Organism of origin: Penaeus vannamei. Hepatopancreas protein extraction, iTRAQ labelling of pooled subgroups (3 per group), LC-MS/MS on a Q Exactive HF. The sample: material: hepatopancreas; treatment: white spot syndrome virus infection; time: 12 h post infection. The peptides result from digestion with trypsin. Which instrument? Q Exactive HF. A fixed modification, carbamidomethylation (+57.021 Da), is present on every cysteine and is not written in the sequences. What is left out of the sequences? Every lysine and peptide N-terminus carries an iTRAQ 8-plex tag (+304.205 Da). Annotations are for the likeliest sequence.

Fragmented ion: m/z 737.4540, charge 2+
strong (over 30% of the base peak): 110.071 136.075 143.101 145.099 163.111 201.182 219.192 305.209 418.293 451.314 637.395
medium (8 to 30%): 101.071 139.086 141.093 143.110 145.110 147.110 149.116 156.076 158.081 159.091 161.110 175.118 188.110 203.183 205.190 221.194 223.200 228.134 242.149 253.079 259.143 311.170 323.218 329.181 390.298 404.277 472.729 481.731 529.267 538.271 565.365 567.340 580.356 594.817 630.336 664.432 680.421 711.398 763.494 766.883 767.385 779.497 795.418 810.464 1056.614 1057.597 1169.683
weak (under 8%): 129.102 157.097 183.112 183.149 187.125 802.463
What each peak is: 451.314 [y1 +K], 580.356 [y2 +E], 711.398 [y3 +M], 810.464 [y4 +V], 418.293 [b1 +I], 565.365 [b2 +F], 664.432 [b3 +V], 763.494 [b4 +V], 390.298 [a1], 305.209 [intact tag]
Best hit: IFVVMEK
Est. probability: 0.99
Mods: only the fixed ones; Formula: C55[13C]14H116N14[15N]2O16S; Theoretical neutral mass: 1472.8886 Da; Matched intensity: 22%; Bond coverage: 6 of 6; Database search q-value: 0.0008; Protein's organism: Penaeus vannamei; Neutral mass: 1472.893 Da; Order not shown by the fragments: none